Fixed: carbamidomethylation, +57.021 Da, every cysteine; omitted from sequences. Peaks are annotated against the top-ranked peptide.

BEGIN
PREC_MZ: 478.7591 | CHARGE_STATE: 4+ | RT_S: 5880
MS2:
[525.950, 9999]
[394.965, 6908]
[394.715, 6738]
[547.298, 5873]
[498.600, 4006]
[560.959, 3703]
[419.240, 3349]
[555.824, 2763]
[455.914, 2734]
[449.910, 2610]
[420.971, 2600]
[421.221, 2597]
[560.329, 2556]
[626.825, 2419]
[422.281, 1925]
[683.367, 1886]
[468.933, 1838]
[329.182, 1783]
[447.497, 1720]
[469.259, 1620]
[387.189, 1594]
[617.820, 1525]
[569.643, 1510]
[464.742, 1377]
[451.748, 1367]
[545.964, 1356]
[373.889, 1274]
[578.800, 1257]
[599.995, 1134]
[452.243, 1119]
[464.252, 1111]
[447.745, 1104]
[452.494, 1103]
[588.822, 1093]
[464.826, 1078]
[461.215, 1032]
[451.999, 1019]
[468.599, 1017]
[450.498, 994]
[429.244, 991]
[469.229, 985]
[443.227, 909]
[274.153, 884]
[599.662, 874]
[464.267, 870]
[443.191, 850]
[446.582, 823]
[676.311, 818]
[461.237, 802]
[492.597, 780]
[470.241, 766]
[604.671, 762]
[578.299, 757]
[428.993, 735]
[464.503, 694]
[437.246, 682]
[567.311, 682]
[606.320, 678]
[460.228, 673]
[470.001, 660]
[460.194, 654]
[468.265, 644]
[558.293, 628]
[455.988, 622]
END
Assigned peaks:
  274.153 y4²⁺
  419.240 y3
  455.914 b12³⁺
  498.600 b13³⁺
  547.298 y4
  617.820 b11-H2O²⁺
  626.825 b11²⁺
  683.367 b12²⁺
Sequence: QLPIHRDGFSTLQFPR
Reliability: 60%
Other candidates: none
Precursor neutral mass: 1911.007 Da

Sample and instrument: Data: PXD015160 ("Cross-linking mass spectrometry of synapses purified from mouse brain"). The sample analysed here came from Mus musculus. Enzymatic digestion was performed using trypsin. Tandem mass spectra were obtained on LTQ Orbitrap by means of CID fragmentation.